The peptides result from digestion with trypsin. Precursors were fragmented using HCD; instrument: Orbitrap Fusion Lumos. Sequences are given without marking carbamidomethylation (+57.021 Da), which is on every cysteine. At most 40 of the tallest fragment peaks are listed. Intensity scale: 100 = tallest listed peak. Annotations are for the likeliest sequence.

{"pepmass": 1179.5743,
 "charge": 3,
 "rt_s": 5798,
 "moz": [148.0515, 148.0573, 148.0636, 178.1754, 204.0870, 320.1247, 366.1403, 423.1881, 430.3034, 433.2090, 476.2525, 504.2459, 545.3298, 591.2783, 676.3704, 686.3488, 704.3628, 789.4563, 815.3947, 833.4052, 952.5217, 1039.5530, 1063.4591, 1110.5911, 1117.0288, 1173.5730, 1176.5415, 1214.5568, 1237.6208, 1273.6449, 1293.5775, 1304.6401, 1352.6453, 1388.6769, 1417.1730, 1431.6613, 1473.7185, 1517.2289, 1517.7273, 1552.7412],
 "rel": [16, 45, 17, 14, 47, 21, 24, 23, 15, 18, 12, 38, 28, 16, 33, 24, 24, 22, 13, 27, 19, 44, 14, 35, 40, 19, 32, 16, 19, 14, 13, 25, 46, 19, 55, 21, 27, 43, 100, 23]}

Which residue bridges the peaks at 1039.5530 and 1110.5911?
The spacing comes out at 71.0381. That corresponds to alanine (A), residue mass 71.0371.

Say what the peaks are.
430.3034,y4
545.3298,y5
676.3704,y6
789.4563,y7
952.5217,y8
1039.5530,y9
1110.5911,y10
1273.6449,y11
1388.6769,y12
1517.7273,y13
1117.0288,y20++
1237.6208,y22++
1352.6453,y24++
1417.1730,y25++
1473.7185,y26++
1517.2289,y27++
1552.7412,y28++
320.1247,b3
433.2090,b4
504.2459,b5
591.2783,b6
704.3628,b7
833.4052,b8
1063.4591,b10
1176.5415,b11
1304.6401,b12
686.3488,b7-H2O
815.3947,b8-H2O
476.2525,a5
1173.5730,precursor-H2O+++

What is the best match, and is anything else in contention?
GDFLASLEN[Deamidated]DIKPAFGTNQEDYASYIMN[Deamidated]GIIK
Estimated confidence: fairly high

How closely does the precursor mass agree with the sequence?
Theoretical m/z = 1179.5641, thus error = +8.6 ppm.

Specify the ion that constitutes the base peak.
Ion: y13. m/z: 1517.7273. Corresponds to the last 13 residues (EDYASYIMNGIIK), charge 1+.

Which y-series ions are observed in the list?
y4, y5, y6, y7, y8, y9, y10, y11, y12, y13, y20, y22, y24, y25, y26, y27 and y28.